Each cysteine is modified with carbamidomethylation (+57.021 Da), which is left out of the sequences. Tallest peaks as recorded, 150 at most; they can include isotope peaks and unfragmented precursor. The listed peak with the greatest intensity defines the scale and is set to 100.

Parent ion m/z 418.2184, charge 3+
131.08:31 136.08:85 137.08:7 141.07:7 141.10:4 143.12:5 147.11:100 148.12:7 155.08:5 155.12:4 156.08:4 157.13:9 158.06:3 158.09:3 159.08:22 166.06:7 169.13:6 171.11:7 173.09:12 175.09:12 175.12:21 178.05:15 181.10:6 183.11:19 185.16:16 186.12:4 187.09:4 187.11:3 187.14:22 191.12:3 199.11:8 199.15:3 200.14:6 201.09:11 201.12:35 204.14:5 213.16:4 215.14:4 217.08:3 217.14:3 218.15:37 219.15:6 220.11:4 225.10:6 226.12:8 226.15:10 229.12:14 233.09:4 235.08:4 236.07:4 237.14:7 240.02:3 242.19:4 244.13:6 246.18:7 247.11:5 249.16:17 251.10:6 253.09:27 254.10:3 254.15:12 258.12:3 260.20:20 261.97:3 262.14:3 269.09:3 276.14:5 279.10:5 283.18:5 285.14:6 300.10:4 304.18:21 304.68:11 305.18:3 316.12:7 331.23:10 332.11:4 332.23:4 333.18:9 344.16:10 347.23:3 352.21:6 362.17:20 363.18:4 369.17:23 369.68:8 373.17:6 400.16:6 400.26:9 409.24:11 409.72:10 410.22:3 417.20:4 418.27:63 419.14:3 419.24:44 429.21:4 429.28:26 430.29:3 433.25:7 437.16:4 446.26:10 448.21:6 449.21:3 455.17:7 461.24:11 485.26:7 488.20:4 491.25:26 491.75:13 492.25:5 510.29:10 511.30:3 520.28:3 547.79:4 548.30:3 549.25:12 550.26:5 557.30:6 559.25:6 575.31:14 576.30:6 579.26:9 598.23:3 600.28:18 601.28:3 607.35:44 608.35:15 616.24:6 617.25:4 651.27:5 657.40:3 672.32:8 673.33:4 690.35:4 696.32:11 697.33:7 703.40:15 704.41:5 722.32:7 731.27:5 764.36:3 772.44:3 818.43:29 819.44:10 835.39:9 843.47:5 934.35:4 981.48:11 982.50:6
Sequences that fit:
#1 GTIYDKEDALK, 99%
Formula: C55H89N13O20
Monoisotopic mass: 1251.6347 Da
Matched intensity: 32%
Bonds covered: 9 of 10
Source protein: Dolichyl-diphosphooligosaccharide--protein glycosyltransferase subunit 2 (A0A8R2AKK8)
Protein positions: 133-143
Taxon: Bombyx mori
Measured neutral mass: 1251.633 Da
Residues whose order the peaks leave open: G1-T2
Fragment matches: a2 (131.08); imm(Y) (136.08); imm(Y) 13C (137.08); b2-H2O (141.07); y1 (147.11); y1 13C (148.12); b2 (159.08); y2-H2O (242.19); b3-H2O (254.15); y2 (260.20); internal EDA (316.12); y3 (331.23); y6²⁺ (352.21); internal DKE (373.17); y7²⁺ (409.72); y4 (446.26); internal DKED (488.20); y8²⁺ (491.25); y8²⁺ 13C (491.75); y8²⁺ 13C2 (492.25); internal IYDK (520.28); y9²⁺ (547.79); y9²⁺ 13C (548.30); y5-H2O (557.30); y5 (575.31); y6 (703.40); y6 13C (704.41); y7 (818.43); y7 13C (819.44); y8 (981.48)

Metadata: The sample analysed here came from Bombyx mori. Enzymatic digestion was performed using trypsin. Measured on Orbitrap Exploris 480 (HCD).